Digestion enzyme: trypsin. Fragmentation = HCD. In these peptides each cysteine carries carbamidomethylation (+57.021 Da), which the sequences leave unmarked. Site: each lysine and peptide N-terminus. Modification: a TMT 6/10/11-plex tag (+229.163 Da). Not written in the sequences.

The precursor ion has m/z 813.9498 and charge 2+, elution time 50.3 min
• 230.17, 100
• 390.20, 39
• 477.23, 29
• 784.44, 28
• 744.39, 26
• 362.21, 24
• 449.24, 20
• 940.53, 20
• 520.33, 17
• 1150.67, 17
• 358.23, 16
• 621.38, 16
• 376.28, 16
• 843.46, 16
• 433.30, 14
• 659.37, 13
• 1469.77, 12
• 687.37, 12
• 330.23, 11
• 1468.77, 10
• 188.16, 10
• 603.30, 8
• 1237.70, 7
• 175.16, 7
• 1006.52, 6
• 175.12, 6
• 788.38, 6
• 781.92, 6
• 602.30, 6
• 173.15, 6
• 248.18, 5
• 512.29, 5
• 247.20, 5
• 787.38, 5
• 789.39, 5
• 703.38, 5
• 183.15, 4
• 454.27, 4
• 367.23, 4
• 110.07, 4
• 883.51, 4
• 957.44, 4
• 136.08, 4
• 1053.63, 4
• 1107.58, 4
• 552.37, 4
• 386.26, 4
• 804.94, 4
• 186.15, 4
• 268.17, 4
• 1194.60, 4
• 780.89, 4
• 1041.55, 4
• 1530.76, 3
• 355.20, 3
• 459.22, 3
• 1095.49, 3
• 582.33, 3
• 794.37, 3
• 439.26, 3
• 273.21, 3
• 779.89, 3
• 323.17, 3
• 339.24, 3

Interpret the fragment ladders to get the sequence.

Precursor m/z 813.9498, charge 2+, neutral mass 1625.885 Da.

y ions read from the C-terminal end; the starting point is water plus a proton (19.018):
y1 376.28: +357.26 = K(+229.16)
y2 433.30: +57.02 = G
y3 520.33: +87.03 = S
y4 621.38: +101.05 = T
y5 784.44: +163.06 = Y
y6 883.51: +99.07 = V
y7 940.53: +57.02 = G
y9 1150.67: +210.14 = a gap that fits L/I + P (order open)
y10 1237.70: +87.03 = S
Going from the last y ion to the whole peptide (MH+): 389.19 = C(+57.02) with the terminal +229.16

In the b series, reading runs from the N-terminus and begins at a proton (1.007):
b1 390.20: +389.19 = C(+57.02) with the terminal +229.16
b2 477.23: +87.03 = S
b4 687.37: +210.14 = a gap that fits L/I + P (order open)
b5 744.39: +57.02 = G
b6 843.46: +99.07 = V
b7 1006.52: +163.06 = Y
b8 1107.58: +101.06 = T
b9 1194.60: +87.02 = S
The whole peptide (MH+ - H2O) lies 414.28 above the last b ion, matching a gap that fits G + K(+229.16) (order open)

These singly charged ions give only part of the sequence: CS[210.14 Da]GVYTSGK.

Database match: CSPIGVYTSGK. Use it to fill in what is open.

210.14 Da is PI, whose residues add up to 210.137.
The whole peptide comes to 1625.885 Da, against 1625.885 measured.

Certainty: very strong
Ions assigned: {"136.08": "Imm-Y", "230.17": "tag ion", "268.17": "internal PIG", "355.20": "internal SPIG", "362.21": "a1", "367.23": "internal PIGV", "376.28": "y1", "390.20": "b1", "433.30": "y2", "449.24": "a2", "459.22": "b2-H2O", "477.23": "b2", "520.33": "y3", "621.38": "y4", "659.37": "a4", "687.37": "b4", "744.39": "b5", "784.44": "y5", "804.94": "precursor-H2O 2+", "843.46": "b6", "883.51": "y6", "940.53": "y7", "1006.52": "b7", "1107.58": "b8", "1150.67": "y9", "1194.60": "b9", "1237.70": "y10"}